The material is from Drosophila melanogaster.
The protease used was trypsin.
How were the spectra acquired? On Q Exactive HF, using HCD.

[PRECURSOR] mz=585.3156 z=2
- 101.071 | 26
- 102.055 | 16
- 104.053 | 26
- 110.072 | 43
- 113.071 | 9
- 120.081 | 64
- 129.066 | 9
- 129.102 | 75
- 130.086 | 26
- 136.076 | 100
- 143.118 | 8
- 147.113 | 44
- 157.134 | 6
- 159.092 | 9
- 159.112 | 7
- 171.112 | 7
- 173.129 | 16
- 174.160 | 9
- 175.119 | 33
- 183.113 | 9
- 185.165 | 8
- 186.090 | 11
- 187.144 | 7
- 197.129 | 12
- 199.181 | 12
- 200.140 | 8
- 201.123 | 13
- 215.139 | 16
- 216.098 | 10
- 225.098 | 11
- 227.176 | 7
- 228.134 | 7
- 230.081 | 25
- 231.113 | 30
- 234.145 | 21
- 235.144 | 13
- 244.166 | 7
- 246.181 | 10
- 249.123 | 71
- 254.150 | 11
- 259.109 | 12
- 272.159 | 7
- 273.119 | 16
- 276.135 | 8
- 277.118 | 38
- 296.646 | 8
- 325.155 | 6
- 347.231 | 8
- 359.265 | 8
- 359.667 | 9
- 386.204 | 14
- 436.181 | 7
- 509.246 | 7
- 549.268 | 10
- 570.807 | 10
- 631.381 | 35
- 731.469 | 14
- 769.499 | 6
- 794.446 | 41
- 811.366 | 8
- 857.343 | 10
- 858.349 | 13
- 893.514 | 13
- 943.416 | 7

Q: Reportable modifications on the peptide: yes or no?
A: Negative.

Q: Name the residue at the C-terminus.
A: Lysine, K.

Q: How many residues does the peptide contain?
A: It contains 10 residues.

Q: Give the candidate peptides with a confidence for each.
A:
1. EFVYGSQLVK: 0.99

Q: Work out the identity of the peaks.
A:
147.113 → y(1)+
246.181 → y(2)+
359.265 → y(3)+
631.381 → y(6)+
794.446 → y(7)+
893.514 → y(8)+
277.118 → b(2)+
811.366 → b(7)+
129.102 → y(1)-H2O+
130.086 → y(1)-NH3+
259.109 → b(2)-H2O+
102.055 → a(1)+
249.123 → a(2)+
216.098 → SQ internal
273.119 → GSQ internal
386.204 → GSQL internal
436.181 → YGSQ internal
101.071 → Imm-Q
120.081 → Imm-F
136.076 → Imm-Y